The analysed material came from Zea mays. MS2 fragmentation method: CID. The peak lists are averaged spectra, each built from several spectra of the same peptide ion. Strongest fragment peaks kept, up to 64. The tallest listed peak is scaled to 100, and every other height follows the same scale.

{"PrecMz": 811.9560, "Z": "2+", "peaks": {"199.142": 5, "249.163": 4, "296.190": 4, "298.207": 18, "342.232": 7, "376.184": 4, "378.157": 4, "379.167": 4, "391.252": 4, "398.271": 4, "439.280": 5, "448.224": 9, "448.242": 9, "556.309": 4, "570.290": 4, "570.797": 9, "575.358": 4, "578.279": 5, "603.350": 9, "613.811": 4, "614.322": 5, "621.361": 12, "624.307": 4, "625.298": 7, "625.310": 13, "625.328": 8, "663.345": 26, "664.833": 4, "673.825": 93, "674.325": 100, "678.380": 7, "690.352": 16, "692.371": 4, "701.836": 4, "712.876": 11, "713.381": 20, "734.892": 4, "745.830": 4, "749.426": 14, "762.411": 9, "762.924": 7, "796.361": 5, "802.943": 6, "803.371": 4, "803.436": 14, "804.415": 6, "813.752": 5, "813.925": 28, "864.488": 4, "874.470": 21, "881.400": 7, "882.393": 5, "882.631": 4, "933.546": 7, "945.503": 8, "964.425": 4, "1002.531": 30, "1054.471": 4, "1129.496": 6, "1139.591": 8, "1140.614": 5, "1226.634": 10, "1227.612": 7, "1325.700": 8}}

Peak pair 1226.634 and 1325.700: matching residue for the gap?
Gap 99.066: valine (V), residue mass 99.068.

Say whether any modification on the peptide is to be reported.
Yes. Modification list: carbamidomethylation on C14.

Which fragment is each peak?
[(448.22, "y3"), (690.35, "y5"), (803.44, "y6"), (874.47, "y7"), (945.50, "y8"), (1002.53, "y9"), (1139.59, "y10"), (570.29, "y10++"), (1226.63, "y11"), (613.81, "y11++"), (1325.70, "y12"), (663.35, "y12++"), (712.88, "y13++"), (762.41, "y14++"), (199.14, "b2"), (298.21, "b3"), (621.36, "b6"), (678.38, "b7"), (749.43, "b8"), (933.55, "b10"), (603.35, "b6-H2O"), (802.94, "precursor-H2O++"), (614.32, "y11++ M+1"), (762.92, "y14++ M+1")]

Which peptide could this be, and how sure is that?
VVVVSHGAAILELC[+57.0215]R (near certain, 99%)

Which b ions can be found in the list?
b2, b3, b6, b7, b8 and b10.

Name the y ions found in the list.
y3, y5, y6, y7, y8, y9, y10, y11, y12, y13 and y14.

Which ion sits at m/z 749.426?
The peak at m/z 749.426 comes from b8, that is, the first 8 residues (VVVVSHGA), charge 1+.